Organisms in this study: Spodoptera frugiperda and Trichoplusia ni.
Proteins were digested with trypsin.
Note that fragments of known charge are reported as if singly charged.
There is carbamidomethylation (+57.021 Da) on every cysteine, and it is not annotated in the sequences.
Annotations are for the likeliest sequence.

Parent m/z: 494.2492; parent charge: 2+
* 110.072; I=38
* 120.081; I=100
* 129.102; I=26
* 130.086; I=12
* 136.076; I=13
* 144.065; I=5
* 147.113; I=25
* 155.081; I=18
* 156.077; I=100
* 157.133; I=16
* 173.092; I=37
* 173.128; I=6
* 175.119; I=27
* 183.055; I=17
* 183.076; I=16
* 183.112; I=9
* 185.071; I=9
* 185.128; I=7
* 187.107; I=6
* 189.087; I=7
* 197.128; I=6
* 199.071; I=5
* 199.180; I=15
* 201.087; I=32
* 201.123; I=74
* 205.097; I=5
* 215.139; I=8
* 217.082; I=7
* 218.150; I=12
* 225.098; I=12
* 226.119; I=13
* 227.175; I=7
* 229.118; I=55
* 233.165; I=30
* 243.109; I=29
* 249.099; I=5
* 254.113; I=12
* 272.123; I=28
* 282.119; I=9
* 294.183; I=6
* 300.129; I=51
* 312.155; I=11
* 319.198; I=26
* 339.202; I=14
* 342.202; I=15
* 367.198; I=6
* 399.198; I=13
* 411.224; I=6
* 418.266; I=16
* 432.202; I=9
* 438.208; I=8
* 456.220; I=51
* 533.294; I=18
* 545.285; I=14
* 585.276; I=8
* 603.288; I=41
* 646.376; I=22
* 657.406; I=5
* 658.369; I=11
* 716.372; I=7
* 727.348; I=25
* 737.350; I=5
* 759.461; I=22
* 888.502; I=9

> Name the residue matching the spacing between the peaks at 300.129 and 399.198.
The gap comes to 99.069. The residue that fits is valine (V), residue mass 99.068.

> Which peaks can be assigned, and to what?
110.072 imm. H
120.081 imm. F
156.077 y1
157.133 internal AL-CO
173.092 a2
183.076 b2-H2O
185.128 internal AL
201.087 b2
205.097 internal FG
225.098 y2-H2O
243.109 y2
254.113 b3-H2O
272.123 b3
282.119 y3-H2O
300.129 y3
367.198 b4-H2O
399.198 y4
438.208 y5-H2O
456.220 y5
585.276 y6-H2O
603.288 y6
716.372 y7

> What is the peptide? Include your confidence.
EAALFGVGSH
Estimated probability: 99%

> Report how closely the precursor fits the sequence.
The m/z should be 494.2483 in theory, so the error is +1.7 ppm.

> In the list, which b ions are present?
b2 and b3.

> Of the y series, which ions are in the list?
y1, y2, y3, y4, y5, y6 and y7.

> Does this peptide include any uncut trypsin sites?
None were missed.